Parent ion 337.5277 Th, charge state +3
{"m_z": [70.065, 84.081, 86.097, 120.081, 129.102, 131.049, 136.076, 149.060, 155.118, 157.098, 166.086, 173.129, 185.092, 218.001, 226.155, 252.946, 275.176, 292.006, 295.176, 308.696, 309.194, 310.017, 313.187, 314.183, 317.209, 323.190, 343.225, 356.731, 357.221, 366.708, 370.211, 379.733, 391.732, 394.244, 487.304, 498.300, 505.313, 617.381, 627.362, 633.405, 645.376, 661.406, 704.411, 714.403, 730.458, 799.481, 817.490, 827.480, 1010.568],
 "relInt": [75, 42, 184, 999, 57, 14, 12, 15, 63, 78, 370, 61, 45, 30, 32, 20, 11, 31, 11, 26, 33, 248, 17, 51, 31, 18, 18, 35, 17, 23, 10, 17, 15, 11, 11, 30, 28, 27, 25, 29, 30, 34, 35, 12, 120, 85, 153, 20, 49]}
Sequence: SPKGKFSLF
Confidence: 0.99
Competing matches: -
Modified residues: none
Molecular formula: C49H75N11O12
Calculated mass: 1009.5597 Da
Error: +1.6 ppm
Source protein: Neuroblast differentiation-associated protein AHNAK (AHNAK, Q09666)
Protein positions: 5763-5771
Species: Homo sapiens
Fragment annotation: 70.065 -> P immonium, 84.081 -> K-NH3 immonium, 86.097 -> L/I immonium, 120.081 -> F immonium, 157.098 -> b3^2+, 166.086 -> y1, 185.092 -> b2, 226.155 -> internal-PK, 295.176 -> b3-H2O, 313.187 -> b3, 314.183 -> b6-H2O^2+, 323.190 -> b6^2+, 366.708 -> b7^2+, 370.211 -> b4, 498.300 -> b5, 617.381 -> a6, 627.362 -> b6-H2O, 645.376 -> b6, 714.403 -> b7-H2O, 827.480 -> b8-H2O, 1010.568 -> precursor

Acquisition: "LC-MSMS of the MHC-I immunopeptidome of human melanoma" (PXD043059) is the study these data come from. organism=Homo sapiens. The sample: extract: MHC class I immunoprecipitated peptides. Was there a digestion step? No, the peptides were measured without protease treatment. Measured on orbitrap.